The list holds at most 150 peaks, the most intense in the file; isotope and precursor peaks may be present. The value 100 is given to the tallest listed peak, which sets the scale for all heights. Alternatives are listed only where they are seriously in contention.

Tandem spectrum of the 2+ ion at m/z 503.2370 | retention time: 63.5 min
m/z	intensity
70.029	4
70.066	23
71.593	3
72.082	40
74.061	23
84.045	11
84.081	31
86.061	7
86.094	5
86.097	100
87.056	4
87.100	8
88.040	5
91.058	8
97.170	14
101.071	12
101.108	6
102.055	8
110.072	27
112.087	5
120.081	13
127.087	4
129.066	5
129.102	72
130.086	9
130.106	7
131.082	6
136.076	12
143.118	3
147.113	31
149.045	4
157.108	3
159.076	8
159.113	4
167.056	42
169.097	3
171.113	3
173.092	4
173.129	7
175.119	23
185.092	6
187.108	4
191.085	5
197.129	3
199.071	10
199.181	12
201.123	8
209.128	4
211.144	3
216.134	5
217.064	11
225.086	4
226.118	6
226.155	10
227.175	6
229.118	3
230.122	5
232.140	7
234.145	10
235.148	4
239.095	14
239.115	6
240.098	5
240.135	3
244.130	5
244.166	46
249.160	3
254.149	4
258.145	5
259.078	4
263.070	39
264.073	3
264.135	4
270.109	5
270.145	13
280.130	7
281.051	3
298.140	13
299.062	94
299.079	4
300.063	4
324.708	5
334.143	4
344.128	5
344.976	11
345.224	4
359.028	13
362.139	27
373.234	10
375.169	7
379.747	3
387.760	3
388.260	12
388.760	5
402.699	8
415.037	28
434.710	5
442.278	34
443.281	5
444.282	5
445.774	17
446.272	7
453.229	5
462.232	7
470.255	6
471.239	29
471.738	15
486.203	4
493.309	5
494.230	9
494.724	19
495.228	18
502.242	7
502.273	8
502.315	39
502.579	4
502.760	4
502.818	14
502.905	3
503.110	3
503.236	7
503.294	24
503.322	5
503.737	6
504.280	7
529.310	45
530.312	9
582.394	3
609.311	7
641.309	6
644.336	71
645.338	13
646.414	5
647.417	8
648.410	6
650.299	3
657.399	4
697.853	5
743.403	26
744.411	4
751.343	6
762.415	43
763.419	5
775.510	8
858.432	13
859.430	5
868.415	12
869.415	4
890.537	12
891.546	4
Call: M(ox)DVDSPLGR
Certainty: near certain
Modified residues: oxidation on M1 | Mass error: -0.2 ppm | Backbone bonds with an ion: 8 of 8 | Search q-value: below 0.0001 | Observed mass: 1004.459 Da | Order taken from the database: none
Peak labels: {"86.097": "immonium L/I", "644.336": "y6", "529.310": "y5", "72.082": "immonium V", "263.070": "b2", "442.278": "y4", "471.239": "prec-CH4SO++", "362.139": "b3", "743.403": "y7", "175.119": "y1", "70.066": "immonium P", "494.724": "prec-NH3++", "495.228": "prec-NH3++ isotope", "471.738": "prec-CH4SO++ isotope", "858.432": "y8", "645.338": "y6 isotope", "298.140": "b3-CH4SO", "199.071": "b2-CH4SO", "494.230": "prec-H2O++", "530.312": "y5 isotope", "87.100": "immonium L/I isotope", "232.140": "y2", "503.236": "prec++", "503.737": "prec++ isotope", "859.430": "y8 isotope", "88.040": "immonium D", "443.281": "y4 isotope", "344.128": "b3-H2O", "112.087": "immonium R-NH3", "345.224": "y3", "334.143": "a3", "744.411": "y7 isotope", "157.108": "y1-H2O", "264.073": "b2 isotope"}

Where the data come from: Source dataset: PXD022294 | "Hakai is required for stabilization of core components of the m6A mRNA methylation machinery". Source species: Drosophila melanogaster. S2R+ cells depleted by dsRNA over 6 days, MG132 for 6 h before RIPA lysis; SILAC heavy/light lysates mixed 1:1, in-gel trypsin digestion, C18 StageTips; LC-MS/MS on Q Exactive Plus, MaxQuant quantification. The sample: strain: S2R+; material: cells; genotype: control knockdown (lacZ dsRNA). Proteins were subjected to digestion with trypsin. Mass spectrometer Q Exactive Plus, fragmentation HCD.